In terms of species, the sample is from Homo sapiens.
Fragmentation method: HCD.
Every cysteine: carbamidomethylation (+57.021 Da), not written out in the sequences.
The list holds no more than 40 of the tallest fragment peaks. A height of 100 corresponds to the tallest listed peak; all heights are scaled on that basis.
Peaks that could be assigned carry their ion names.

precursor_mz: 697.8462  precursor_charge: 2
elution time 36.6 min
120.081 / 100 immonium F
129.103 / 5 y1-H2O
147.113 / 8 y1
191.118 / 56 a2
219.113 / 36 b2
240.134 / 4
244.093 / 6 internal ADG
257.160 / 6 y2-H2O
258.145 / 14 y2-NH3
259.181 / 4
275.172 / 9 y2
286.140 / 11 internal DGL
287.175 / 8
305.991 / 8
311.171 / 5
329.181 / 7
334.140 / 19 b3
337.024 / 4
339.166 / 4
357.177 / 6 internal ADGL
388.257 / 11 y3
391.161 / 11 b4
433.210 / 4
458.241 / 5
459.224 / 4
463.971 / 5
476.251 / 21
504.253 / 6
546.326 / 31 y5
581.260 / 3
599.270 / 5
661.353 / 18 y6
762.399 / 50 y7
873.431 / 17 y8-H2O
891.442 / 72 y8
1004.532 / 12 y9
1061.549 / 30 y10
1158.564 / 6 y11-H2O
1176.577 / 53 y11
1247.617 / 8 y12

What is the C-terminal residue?
Lysine [K].

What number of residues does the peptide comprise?
A total of 13 residues.

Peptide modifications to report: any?
No, there is none to report.

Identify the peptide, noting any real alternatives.
1) FADGLETDGTLQK (confident)

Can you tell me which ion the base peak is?
The ion observed at m/z 120.081 is immonium F. It represents the immonium ion of phenylalanine.